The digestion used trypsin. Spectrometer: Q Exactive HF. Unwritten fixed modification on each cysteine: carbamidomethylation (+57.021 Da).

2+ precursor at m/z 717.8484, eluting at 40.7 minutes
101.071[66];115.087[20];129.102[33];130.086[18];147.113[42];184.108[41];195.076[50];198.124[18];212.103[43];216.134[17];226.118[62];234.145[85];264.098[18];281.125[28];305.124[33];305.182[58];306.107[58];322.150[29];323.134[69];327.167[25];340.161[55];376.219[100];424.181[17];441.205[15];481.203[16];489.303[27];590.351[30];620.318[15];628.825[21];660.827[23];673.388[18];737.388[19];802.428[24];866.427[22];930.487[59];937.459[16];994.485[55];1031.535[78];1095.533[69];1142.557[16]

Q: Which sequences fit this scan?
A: NPQTGAEM[Oxidation]TIAASK (0.99)

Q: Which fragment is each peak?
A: immonium Q = 101.07, y1-H2O = 129.10, y1-NH3 = 130.09, y1 = 147.11, a2 = 184.11, b2-NH3 = 195.08, int(PQ-CO) = 198.12, b2 = 212.10, y2-H2O = 216.13, int(PQ) = 226.12, y2 = 234.15, y3 = 305.18, b3-H2O = 322.15, b3-NH3 = 323.13, int(PQT) = 327.17, b3 = 340.16, y4 = 376.22, b4-NH3 = 424.18, b4 = 441.21, b5-NH3 = 481.20, y5 = 489.30, y6 = 590.35, y13-CH4SO++ = 628.83, y13++ = 660.83, y7-CH4SO = 673.39, y7 = 737.39, y8-CH4SO = 802.43, y8 = 866.43, y10-CH4SO = 930.49, y9 = 937.46, y10 = 994.49, y11-CH4SO = 1031.54, y11 = 1095.53

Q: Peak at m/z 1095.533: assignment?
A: The peak at m/z 1095.533 comes from y11, that is, the last 11 residues (TGAEMTIAASK), charge 1+.

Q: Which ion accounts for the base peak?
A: You are looking at y4 at m/z 376.219, which corresponds to the last 4 residues (AASK), charge 1+.

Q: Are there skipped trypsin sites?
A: There are none.

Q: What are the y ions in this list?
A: y1, y2, y3, y4, y5, y6, y7, y8, y9, y10, y11 and y13.